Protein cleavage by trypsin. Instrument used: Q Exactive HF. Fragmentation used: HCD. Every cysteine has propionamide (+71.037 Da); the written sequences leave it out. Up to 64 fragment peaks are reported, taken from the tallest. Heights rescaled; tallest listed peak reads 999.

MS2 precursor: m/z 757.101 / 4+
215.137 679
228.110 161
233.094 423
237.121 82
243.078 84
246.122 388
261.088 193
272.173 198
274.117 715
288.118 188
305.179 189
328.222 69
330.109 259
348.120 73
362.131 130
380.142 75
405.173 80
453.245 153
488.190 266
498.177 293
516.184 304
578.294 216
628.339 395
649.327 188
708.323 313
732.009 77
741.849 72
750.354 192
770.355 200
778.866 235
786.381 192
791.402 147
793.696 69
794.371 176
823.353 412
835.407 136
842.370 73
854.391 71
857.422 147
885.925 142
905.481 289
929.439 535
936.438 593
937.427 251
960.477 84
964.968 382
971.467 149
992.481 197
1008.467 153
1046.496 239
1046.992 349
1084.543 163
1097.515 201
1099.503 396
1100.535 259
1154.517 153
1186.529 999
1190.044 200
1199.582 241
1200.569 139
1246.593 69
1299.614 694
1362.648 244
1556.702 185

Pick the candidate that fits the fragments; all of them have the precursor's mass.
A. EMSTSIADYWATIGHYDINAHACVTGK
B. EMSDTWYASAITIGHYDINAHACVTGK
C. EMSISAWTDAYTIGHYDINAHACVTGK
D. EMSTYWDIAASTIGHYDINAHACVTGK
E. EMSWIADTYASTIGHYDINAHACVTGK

The peptide is EMSWIADTYASTIGHYDINAHACVTGK (E).

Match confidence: secure
Identified fragments:
233.094  a2
243.078  b2-H2O
261.088  b2
288.118  int(ADT)
305.179  y3
330.109  b3-H2O
348.120  b3
362.131  int(DTY-H2O)
380.142  int(DTY)
516.184  b4-H2O
578.294  y5
649.327  y6
741.849  y13-NH3^2
750.354  y13^2
770.355  y14-NH3^2
778.866  y14^2
786.381  y7
793.696  y22^3
823.353  b15-H2O^2
835.407  y15^2
857.422  y8
885.925  y16^2
929.439  y17^2
964.968  y18^2
971.467  y9
1046.496  y19^2
1046.992  y19^2 13C
1084.543  y10
1154.517  y21^2
1190.044  y22^2
1199.582  y11
1246.593  y23^2
1362.648  y12
1556.702  y14